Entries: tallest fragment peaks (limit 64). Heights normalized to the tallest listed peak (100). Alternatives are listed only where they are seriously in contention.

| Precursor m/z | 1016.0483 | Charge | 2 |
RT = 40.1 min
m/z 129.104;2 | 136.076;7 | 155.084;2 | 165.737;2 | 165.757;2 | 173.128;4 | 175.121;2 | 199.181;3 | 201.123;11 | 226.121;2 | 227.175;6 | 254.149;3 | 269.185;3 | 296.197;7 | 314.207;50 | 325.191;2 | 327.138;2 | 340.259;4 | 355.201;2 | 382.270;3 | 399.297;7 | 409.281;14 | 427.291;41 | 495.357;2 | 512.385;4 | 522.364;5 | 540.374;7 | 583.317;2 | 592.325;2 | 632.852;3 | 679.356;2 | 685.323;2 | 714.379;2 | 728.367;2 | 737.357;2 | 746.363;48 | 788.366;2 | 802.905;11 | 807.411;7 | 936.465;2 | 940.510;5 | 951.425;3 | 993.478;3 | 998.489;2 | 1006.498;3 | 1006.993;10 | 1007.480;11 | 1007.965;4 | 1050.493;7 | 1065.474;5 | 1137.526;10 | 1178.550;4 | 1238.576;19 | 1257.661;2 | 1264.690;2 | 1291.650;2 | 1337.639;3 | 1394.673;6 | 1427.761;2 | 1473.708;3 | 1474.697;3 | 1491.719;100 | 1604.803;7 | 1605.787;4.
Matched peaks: {"y1": 175.121, "y5": 592.325, "y6": 679.356, "y8": 807.411, "y9": 936.465, "y10": 993.478, "y11": 1050.493, "y12": 1137.526, "y13": 1238.576, "y14": 1337.639, "y15": 1394.673, "y16": 1491.719, "y16²⁺": 746.363, "y17": 1604.803, "y17²⁺": 802.905, "b2": 201.123, "b3": 314.207, "b4": 427.291, "b5": 540.374, "y16-H2O": 1473.708, "y16-NH3": 1474.697, "y16-H2O²⁺": 737.357, "b3-H2O": 296.197, "b4-H2O": 409.281, "b5-H2O": 522.364, "a2": 173.128, "a4": 399.297, "a5": 512.385, "int(IL-CO)": 199.181, "int(IL)": 227.175, "int(PGV)": 254.149, "int(ILL)": 340.259, "int(PGVT)": 355.201}
First choice: SILLLPGVTSGGEGASGFNVR
Estimated probability: 99%
PTMs: none
Error: +1.2 ppm
Bonds covered: 15 of 20
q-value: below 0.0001
Source protein: TonB-dependent receptor plug (Celly_0016, F0RFA9)
Protein positions: 149-169
Taxon: Cellulophaga lytica

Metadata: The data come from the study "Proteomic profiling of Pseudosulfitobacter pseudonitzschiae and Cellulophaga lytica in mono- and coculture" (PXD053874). Organisms in this study: Cellulophaga lytica and Pseudosulfitobacter pseudonitzschiae. Recorded for this sample: material: cells from agar colonies; medium: RMAR agar (1.2% agar). Digested with trypsin. Measured on Orbitrap Exploris 480 (HCD).